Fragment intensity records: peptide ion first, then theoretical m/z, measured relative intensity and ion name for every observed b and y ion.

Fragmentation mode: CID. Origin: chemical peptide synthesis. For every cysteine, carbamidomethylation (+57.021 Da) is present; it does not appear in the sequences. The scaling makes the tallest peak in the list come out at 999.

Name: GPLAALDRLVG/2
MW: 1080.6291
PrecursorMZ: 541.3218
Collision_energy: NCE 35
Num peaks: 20
175.108 40 y2
268.166 20 b3
339.203 60 b4
397.730 40 b8++
407.743 20 y8++
410.240 80 b5
444.293 30 y4
454.272 340 b9++
464.285 20 y9++
503.806 999 b10++
512.811 40 y10++
523.324 110 b6
559.320 130 y5
638.351 30 b7
672.404 140 y6
743.441 170 y7
794.452 70 b8
814.478 80 y8
907.536 400 b9
927.562 10 y9

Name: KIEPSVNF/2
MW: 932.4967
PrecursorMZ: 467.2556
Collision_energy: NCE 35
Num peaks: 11
166.086 190 y1
242.186 30 b2
280.129 270 y2
371.229 959 b3
379.198 20 y3
384.716 60 b7++
555.314 40 b5
563.282 999 y5
654.382 440 b6
692.325 60 y6
768.425 490 b7

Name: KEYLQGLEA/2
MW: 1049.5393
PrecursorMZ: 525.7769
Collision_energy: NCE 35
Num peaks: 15
219.098 130 y2
258.145 30 b2
332.182 20 y3
389.203 160 y4
416.732 160 b7++
421.208 70 b3
481.253 999 b8++
517.262 230 y5
534.292 130 b4
630.346 50 y6
662.351 370 b5
719.372 50 b6
793.409 40 y7
832.456 480 b7
961.499 100 b8

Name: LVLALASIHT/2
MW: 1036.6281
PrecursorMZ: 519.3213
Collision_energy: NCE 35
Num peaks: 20
213.160 340 b2
257.124 90 y2
326.244 200 b3
356.703 10 y7++
370.208 110 y3
397.281 330 b4
413.245 300 y8++
457.241 679 y4
459.792 899 b9++
462.779 50 y9++
510.365 829 b5
528.278 579 y5
581.402 509 b6
641.362 500 y6
668.434 110 b7
712.399 390 y7
781.518 40 b8
825.483 999 y8
918.577 160 b9
924.551 30 y9

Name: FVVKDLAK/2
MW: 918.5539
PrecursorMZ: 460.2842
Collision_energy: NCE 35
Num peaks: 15
147.113 70 y1
218.150 40 y2
247.144 260 b2
331.234 440 y3
337.216 120 y6++
346.213 60 b3
386.750 110 y7++
446.261 90 y4
474.307 20 b4
574.356 200 y5
589.334 410 b5
673.424 999 y6
702.419 50 b6
772.493 40 y7
773.456 210 b7

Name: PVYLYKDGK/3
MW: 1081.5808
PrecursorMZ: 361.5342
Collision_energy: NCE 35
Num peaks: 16
147.113 20 y1
197.128 190 b2
204.134 539 y2
224.132 10 y4++
305.663 20 y5++
319.161 130 y3
440.234 999 b7++
443.737 400 y7++
447.256 70 y4
468.745 20 b8++
473.276 120 b4
493.271 210 y8++
610.320 90 y5
636.339 50 b5
723.404 40 y6
764.434 10 b6

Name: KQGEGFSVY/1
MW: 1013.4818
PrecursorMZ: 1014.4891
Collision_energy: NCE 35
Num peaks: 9
443.225 110 b4
500.246 30 b5
572.271 20 y5
647.315 290 b6
701.314 20 y6
734.347 160 b7
758.336 80 y7
833.415 999 b8
886.394 130 y8